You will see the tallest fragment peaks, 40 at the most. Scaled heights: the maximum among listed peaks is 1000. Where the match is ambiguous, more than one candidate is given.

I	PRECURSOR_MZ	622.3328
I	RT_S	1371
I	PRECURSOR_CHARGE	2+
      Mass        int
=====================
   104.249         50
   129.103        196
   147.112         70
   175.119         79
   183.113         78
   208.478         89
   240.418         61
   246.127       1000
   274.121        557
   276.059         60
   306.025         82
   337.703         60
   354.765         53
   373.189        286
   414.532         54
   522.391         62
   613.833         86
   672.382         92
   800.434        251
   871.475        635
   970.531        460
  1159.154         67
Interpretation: C(cam)LVAQGRPSQK - 99%
Modified residues: carbamidomethylation on C1
Molecular formula: C51H90N18O16S
Matched intensity: 80%
Bond coverage: 5 of 10
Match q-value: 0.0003
Source protein: Polypeptide N-acetylgalactosaminyltransferase 11 (GALNT11, Q8NCW6)
Protein positions: 493-503
Organism: Homo sapiens
Order taken from the database: C1-L2, G6-Q10
Matched peaks: 147.112 [y1], 672.382 [y6], 800.434 [y7], 871.475 [y8], 970.531 [y9], 274.121 [b2], 373.189 [b3], 129.103 [y1-H2O], 246.127 [a2]

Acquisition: Organism of origin: Homo sapiens. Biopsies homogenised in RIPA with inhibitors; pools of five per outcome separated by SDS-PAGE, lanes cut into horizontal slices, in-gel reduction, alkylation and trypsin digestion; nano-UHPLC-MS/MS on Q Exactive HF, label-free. Recorded for this sample: run type: fraction series; material: kidney cortex biopsy, pooled; fraction: gel slice 11. Cleavage enzyme: trypsin. Measured on Q Exactive HF.